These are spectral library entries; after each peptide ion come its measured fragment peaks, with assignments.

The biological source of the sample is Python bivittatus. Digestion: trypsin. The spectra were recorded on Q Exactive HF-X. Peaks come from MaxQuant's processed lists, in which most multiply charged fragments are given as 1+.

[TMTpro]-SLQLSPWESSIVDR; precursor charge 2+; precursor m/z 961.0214
110.072	15	?
158.092	14	y1-NH3
175.119	228	y1
230.170	45	?
233.180	22	?
273.119	16	y2-NH3
284.139	18	?
290.146	15	y2
305.214	35	whole tag
323.225	13	?
364.252	13	a1
389.215	13	y3
392.246	107	b1
413.182	28	int(PWE)
451.320	16	?
477.336	19	a2
500.214	12	int(SPWE)
505.331	63	b2
589.331	18	y5
605.394	18	a3
633.389	133	b3
676.362	80	y6
718.478	17	a4
746.473	104	b4
757.453	11	?
758.362	23	?
805.405	19	y7
805.510	13	a5
813.389	23	?
815.493	36	b5-H2O
833.506	154	b5
914.426	11	?
923.529	12	?
991.484	11	y8
1025.469	37	?
1088.537	152	y9
1088.577	13	?
1106.585	12	?
1116.637	17	b7
1157.555	12	y10-H2O
1175.569	122	y10
1245.680	20	b8
1288.654	76	y11
1309.664	12	?
1354.688	13	?
1399.692	19	y12-NH3
1416.713	47	y12
1529.797	57	y13
1585.785	25	?
1590.800	35	?
1616.827	32	?
1688.863	24	?
1691.873	28	?
1729.880	17	?
1742.879	49	?
1745.893	14	?
1746.909	46	b13
1748.898	25	?
1759.897	322	?
1764.914	467	?
1790.902	34	?
1891.026	12	?
1903.019	70	?
1921.035	999	precursor
Estimated confidence: 99%

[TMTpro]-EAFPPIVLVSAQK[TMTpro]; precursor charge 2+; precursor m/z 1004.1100
183.149	16	int(PI-CO)
211.144	20	int(PI)
230.170	102	?
232.177	26	?
233.180	45	?
305.214	91	whole tag
308.197	76	int(PPI)
310.212	24	int(PIV)
379.270	30	?
388.288	41	?
406.262	56	a1
407.265	145	int(PPIV)
434.257	313	b1
451.320	222	y1
477.299	60	a2
492.354	25	?
505.294	513	b2
520.350	138	int(PPIVL)
562.351	41	y2-NH3
579.379	148	y2
591.422	18	?
619.418	122	int(PPIVLV)
624.367	294	a3
634.352	20	b3-H2O
650.416	152	y3
651.360	29	?
652.362	999	b3
706.451	34	?
719.428	25	?
737.448	360	y4
749.415	110	b4
759.475	19	?
777.487	29	?
836.516	174	y5
846.468	20	b5
905.545	54	?
931.552	22	a6
949.600	178	y6
959.552	147	b6
1048.668	108	y7
1058.620	148	b7
1126.694	19	?
1161.751	24	y8
1171.703	97	b8
1195.721	59	?
1199.736	101	?
1258.806	124	y9
1270.773	71	b9
1337.851	16	y10-H2O
1338.834	17	y10-NH3
1355.858	759	y10
1357.794	19	b10
1410.829	25	b11-H2O
1502.926	56	y11
1556.896	22	b12
1573.964	40	y12
1703.001	18	?
1776.043	17	?
1778.049	17	?
1831.062	16	?
1846.076	147	?
1851.092	269	?
1990.190	23	?
2007.212	479	precursor
Estimated confidence: 99%